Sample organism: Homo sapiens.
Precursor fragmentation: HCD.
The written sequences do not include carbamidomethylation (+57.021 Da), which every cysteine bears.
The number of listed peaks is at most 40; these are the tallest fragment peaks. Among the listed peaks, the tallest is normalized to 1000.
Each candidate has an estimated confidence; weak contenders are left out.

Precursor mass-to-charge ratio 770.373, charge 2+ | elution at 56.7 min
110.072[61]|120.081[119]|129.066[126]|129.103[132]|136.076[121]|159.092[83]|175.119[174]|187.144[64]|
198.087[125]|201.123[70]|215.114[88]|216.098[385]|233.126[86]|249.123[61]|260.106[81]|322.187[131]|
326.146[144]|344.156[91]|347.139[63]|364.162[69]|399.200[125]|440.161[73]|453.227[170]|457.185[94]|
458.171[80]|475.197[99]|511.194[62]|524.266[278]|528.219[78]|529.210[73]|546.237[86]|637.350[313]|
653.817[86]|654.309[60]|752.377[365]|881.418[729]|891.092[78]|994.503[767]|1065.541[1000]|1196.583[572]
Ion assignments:
m/z 175.119: y1
m/z 322.187: y2
m/z 453.227: y3
m/z 524.266: y4
m/z 637.350: y5
m/z 752.377: y6
m/z 881.418: y7
m/z 994.503: y8
m/z 1065.541: y9
m/z 1196.583: y10
m/z 129.066: b2
m/z 216.098: b3
m/z 344.156: b4
m/z 475.197: b5
m/z 546.237: b6
m/z 653.817: y11-H2O++
m/z 654.309: y11-NH3++
m/z 198.087: b3-H2O
m/z 326.146: b4-H2O
m/z 457.185: b5-H2O
m/z 458.171: b5-NH3
m/z 528.219: b6-H2O
m/z 529.210: b6-NH3
m/z 260.106: internal QM
m/z 347.139: internal SQM
m/z 120.081: Imm-F
Potential peptides:
#1 GASQMALEDIAMFR	secure, 99%
Formula: C65H106N18O21S2; Calculated monoisotopic mass: 1538.7221 Da; Backbone bonds with an ion: 12 of 13; Protein match: Transketolase-like protein 1 (TKTL1, P51854); Taxon: Homo sapiens; Precursor neutral mass: 1538.731 Da; Order taken from the database: G1-A2